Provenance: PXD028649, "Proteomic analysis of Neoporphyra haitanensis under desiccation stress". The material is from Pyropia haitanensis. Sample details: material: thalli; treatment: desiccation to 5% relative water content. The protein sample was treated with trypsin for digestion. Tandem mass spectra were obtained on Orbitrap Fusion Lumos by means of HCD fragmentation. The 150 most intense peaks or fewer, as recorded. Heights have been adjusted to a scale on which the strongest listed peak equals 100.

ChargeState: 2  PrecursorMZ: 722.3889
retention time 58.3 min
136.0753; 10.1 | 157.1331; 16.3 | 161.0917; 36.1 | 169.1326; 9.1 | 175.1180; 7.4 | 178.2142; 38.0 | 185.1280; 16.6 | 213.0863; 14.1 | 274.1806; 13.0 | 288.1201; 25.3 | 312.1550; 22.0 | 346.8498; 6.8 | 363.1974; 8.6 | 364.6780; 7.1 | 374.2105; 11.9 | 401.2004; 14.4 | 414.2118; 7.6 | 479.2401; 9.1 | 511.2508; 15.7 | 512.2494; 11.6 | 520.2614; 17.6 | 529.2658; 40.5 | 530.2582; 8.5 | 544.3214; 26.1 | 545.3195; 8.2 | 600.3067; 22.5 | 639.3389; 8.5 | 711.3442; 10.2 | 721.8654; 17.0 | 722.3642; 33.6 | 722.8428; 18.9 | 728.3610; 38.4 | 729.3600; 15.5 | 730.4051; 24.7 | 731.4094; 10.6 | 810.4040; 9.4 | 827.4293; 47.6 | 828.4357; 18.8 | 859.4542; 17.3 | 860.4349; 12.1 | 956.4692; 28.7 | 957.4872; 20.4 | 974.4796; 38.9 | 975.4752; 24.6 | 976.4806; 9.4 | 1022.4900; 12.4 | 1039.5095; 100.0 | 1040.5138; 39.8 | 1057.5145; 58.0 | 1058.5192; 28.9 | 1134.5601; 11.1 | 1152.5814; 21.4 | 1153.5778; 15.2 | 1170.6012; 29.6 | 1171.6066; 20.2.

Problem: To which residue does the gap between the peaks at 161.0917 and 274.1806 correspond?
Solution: Gap 113.0889: leucine or isoleucine (L/I), residue mass 113.0841.

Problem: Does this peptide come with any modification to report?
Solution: No.

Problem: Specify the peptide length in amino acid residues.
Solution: 14 residues in total.

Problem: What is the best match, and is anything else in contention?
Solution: TGELQAQVETLLAA
Confidence in the match: firm, 99%

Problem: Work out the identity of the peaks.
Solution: 161.0917 y2 | 274.1806 y3 | 288.1201 b3 | 401.2004 b4 | 529.2658 b5 | 600.3067 b6 | 728.3610 b7 | 827.4293 b8 | 956.4692 b9 | 1057.5145 b10 | 1170.6012 b11 | 511.2508 b5-H2O | 711.3442 b7-NH3 | 810.4040 b8-NH3 | 1039.5095 b10-H2O | 1152.5814 b11-H2O | 157.1331 internal LA-CO | 185.1280 internal LA | 729.3600 b7 iso1 | 828.4357 b8 iso1 | 1040.5138 b10-H2O iso1 | 1058.5192 b10 iso1 | 1153.5778 b11-H2O iso1 | 1171.6066 b11 iso1

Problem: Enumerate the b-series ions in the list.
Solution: b3, b4, b5, b6, b7, b8, b9, b10 and b11.

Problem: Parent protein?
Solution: Glutaredoxin (ORF107, M9PR12), residues 94 to 107.

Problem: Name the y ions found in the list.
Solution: y2 and y3.

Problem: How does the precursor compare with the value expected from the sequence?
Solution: The error is +1.1 ppm, given a calculated m/z of 722.3881.